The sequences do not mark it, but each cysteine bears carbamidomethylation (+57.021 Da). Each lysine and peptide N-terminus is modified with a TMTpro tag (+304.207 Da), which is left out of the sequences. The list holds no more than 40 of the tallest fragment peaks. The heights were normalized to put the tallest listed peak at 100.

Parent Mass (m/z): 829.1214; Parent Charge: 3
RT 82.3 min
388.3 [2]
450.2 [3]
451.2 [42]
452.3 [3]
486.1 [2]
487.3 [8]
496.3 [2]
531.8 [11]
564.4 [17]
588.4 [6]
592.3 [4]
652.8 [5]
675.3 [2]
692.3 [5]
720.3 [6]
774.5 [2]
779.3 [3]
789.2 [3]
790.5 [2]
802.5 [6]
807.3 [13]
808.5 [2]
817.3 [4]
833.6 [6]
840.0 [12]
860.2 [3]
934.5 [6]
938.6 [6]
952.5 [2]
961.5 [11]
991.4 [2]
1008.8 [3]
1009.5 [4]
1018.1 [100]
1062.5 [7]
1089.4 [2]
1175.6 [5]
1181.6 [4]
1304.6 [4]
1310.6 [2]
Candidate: SSIQITGALEDQMN[+0.9840]QLK [highly likely]
Chemical formula: C94[13C]14H183N23[15N]4O36S
Intensity explained: 81%
Cleavages seen: 10 of 16
Protein's organism: Homo sapiens
Order not fixed by the main ion series: S1-I3, I5-T6, G7-A8, D11-Q12, N14-Q15
Identified fragments:
y1 451.2
y2 564.4
y4 807.3
y7 1181.6
y8 1310.6
b3 592.3
b4 720.3
b6 934.5
b8 1062.5
b8²⁺ 531.8
b9 1175.6
b9²⁺ 588.4
b10 1304.6
b10²⁺ 652.8
b12²⁺ 774.5
b13²⁺ 840.0
b15²⁺ 961.5
b16²⁺ 1018.1
b7-H2O²⁺ 487.3
y1 iso1 452.3

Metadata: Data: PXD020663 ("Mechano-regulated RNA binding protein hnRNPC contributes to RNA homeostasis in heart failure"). Organism: Homo sapiens. Digestion protease: trypsin. How were the spectra acquired? On Orbitrap Fusion Lumos, using CID. Fragment tolerance: 0.5 m/z.